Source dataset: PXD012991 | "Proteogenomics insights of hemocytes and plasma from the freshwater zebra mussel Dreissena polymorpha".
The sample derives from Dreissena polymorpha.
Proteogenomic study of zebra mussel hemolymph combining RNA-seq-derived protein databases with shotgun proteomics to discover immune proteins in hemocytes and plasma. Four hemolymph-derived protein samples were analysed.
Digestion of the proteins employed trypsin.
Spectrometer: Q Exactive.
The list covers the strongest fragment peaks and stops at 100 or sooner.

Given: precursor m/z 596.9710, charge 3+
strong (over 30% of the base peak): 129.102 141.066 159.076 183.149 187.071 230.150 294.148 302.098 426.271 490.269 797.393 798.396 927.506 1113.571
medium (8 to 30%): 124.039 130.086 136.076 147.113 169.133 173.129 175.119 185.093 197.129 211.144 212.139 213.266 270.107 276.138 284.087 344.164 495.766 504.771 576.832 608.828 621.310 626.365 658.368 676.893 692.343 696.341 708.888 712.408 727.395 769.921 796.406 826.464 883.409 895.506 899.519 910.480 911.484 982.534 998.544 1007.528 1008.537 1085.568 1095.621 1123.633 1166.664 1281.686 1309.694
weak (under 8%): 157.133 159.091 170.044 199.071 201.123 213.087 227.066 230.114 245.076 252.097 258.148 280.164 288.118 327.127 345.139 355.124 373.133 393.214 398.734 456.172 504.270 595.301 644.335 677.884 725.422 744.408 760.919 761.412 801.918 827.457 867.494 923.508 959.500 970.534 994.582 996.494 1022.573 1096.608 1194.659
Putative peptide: GEDATVTRPAVAMPVM[Oxidation]K
Probability: 99%
Modified residues: oxidation on M16 | Chemical formula: C75H129N21O25S2 | Calculated mass: 1787.8910 Da | Precursor error: +0.1 ppm | Bond coverage: 12 of 16 | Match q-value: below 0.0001 | From protein: methylmalonate-semialdehyde dehydrogenase (CoA acylating) (DPMN_094828, A0A9D4L5R8) | Neutral mass: 1787.891 Da | Stretches of unproven order: G1-E2, T7-R8, P9-V11
Fragment assignments:
ion	m/z
a2	159.076
b2	187.071
b3	302.098
y1-H2O	129.102
y4-CH4SO	426.271
y2	294.148
y2-CH4SO	230.150
y4	490.269
y1	147.113
y13-CH4SO++	676.893
y12-CH4SO++	626.365
y15-CH4SO++	769.921
internal-PVM[Oxidation]	344.164
y12++	658.368
y11-CH4SO++	576.832
y1-NH3	130.086
y11++	608.828
y9-CH4SO	895.506
y13++	708.888
y14-CH4SO++	712.408
internal-DAT-H2O	270.107
y5	621.310
y6	692.343
b3-H2O	284.087
y2-H2O	276.138
y9	959.500
internal-DAT	288.118
y15++	801.918
a4	345.139
y14++	744.408
b5-H2O	456.172
b4-H2O	355.124
y3	393.214
b4	373.133